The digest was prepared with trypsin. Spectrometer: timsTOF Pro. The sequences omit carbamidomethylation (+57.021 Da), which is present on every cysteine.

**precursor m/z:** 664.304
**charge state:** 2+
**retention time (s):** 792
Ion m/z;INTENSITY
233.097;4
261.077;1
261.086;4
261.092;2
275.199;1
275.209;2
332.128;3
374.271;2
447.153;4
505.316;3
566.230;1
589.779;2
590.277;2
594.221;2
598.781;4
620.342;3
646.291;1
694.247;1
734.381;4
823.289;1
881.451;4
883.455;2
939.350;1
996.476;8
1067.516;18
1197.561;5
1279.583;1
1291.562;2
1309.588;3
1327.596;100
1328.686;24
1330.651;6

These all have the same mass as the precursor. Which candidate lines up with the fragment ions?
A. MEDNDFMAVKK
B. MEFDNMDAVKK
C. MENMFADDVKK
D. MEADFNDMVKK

MEADFNDMVKK (D). Matches (b and y ions) = 5 for A, 5 for B, 5 for C and 14 for D.

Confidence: 0.99
Fragment ions:
233.097: a2
261.092: b2
275.209: y2
332.128: b3
374.271: y3
447.153: b4
505.316: y4
566.230: a5
589.779: y10-H2O 2+
590.277: y10-NH3 2+
594.221: b5
598.781: y10 2+
620.342: y5
734.381: y6
823.289: b7
881.451: y7
996.476: y8
1067.516: y9
1327.596: precursor